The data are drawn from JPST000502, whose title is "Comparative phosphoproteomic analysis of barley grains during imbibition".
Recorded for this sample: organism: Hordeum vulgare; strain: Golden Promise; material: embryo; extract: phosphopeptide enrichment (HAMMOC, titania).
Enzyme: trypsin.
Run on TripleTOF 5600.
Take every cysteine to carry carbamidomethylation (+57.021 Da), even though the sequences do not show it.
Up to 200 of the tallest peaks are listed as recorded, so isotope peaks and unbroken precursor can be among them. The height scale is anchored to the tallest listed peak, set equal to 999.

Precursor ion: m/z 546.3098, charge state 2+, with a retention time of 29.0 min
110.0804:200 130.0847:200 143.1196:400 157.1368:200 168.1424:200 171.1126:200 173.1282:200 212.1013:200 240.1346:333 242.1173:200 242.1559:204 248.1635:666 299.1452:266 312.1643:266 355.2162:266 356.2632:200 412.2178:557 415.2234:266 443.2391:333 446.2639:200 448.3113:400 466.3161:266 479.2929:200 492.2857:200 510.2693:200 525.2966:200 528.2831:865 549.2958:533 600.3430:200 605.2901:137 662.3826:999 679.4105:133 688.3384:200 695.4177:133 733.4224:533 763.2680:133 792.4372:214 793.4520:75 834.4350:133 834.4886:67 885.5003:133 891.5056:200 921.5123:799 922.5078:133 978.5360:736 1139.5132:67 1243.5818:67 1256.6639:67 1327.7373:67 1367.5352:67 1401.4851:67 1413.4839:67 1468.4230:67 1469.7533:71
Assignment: LGSTAIGLMTK
Est. probability: 99%
Competing matches: none
PTMs: none
Mass error: -0.5 ppm
Matched intensity: 49%
Neutral mass: 1090.605 Da
Order not fixed by the main ion series: L8-M9, T10-K11
Identified fragments:
y6	662.3826
y9	921.5123
y10	978.5360
y2	248.1635
b5-H2O	412.2178
y7	733.4224
y5	549.2958
a2	143.1196
b3-H2O	240.1346
y1-NH3	130.0847
b2	171.1126
y4	492.2857
b6-H2O	525.2966
b7	600.3430
b8-H2O	695.4177
y9 isotope	922.5078
y8	834.4886